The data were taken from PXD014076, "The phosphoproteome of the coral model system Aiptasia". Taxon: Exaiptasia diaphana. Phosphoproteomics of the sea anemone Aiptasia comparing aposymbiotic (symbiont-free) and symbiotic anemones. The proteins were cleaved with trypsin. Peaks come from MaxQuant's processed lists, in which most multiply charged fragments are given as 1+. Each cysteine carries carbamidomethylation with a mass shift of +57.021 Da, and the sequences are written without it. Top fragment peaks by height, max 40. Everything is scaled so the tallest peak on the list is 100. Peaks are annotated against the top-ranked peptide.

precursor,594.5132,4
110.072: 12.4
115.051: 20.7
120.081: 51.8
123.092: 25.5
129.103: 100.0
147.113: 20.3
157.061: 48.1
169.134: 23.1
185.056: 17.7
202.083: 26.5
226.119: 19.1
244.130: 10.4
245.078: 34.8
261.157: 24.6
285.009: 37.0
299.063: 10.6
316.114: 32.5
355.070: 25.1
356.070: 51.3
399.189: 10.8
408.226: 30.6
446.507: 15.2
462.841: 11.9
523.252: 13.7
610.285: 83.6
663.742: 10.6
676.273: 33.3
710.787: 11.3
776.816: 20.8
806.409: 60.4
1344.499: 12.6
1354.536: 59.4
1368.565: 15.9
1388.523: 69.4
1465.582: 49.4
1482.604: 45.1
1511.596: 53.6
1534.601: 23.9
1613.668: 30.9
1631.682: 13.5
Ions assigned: [(147.113, "y1"), (261.157, "y2"), (408.226, "y3"), (523.252, "y4"), (610.285, "y5"), (806.409, "y7"), (1631.682, "y14"), (202.083, "b2"), (1368.565, "b12"), (1482.604, "b13"), (129.103, "y1-H2O"), (244.130, "y2-NH3"), (1613.668, "y14-H2O"), (185.056, "b2-NH3"), (676.273, "b12-NH3²⁺"), (1465.582, "b13-NH3"), (776.816, "b14-NH3²⁺"), (245.078, "int(DE)"), (316.114, "int(DEA)"), (399.189, "int(PVSD)"), (120.081, "imm(F)")]
Top hit: SNDEAVKELTENNSPVSDFNK, carrying a calcium ion in place of two protons (+37.947 Da) at an undetermined site
How sure: 0.90
From protein: GST C-terminal domain-containing protein (A0A913XD48)
Neutral mass: 2374.024 Da